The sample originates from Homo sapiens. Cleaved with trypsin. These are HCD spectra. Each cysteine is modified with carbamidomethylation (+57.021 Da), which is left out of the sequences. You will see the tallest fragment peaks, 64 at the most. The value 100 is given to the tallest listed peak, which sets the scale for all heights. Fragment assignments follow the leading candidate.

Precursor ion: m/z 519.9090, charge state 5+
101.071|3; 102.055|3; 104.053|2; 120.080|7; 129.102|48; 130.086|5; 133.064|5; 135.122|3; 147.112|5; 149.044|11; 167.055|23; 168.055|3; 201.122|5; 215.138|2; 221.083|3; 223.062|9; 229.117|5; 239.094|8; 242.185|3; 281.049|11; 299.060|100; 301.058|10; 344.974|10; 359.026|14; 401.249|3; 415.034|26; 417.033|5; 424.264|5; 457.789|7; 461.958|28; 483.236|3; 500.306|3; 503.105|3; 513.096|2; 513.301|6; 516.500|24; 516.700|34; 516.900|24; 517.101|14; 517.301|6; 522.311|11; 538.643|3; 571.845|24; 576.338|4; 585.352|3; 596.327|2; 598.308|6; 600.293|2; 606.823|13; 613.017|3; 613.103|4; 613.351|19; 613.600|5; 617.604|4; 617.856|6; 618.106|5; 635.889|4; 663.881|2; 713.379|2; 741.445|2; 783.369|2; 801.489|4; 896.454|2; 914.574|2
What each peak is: imm. Q 101.07, imm. E 102.06, y1-H2O 129.10, y1-NH3 130.09, y1 147.11, y2-NH3 201.12, y7²⁺ 401.25, y11³⁺ 424.26, y8²⁺ 457.79, y12³⁺ 461.96, y9-H2O²⁺ 513.30, precursor-NH3⁵⁺ 516.50, precursor-NH3⁵⁺ M+1 516.70, precursor-NH3⁵⁺ M+2 516.90, precursor-NH3⁵⁺ M+3 517.10, y9²⁺ 522.31, y14³⁺ 538.64, y10²⁺ 571.85, y15³⁺ 576.34, b5-NH3 596.33, b10-NH3²⁺ 598.31, b10²⁺ 606.82, b5 613.35, y11²⁺ 635.89, b6 741.45, y7 801.49, y8 914.57
Peptide: KEELLKQLDDLKVELSQLRVAK
Certainty: very strong, 99%
Not ruled out: none in contention
Modifications: none
Monoisotopic mass: 2594.5007 Da
Error: +3.0 ppm
Backbone bonds with an ion: 11 of 21
Protein match: Large ribosomal subunit protein uL29 (RPL35, P42766)
Residues: 14-35
Precursor neutral mass: 2594.509 Da
Residues the ladder does not order: K1-L5, S16-A21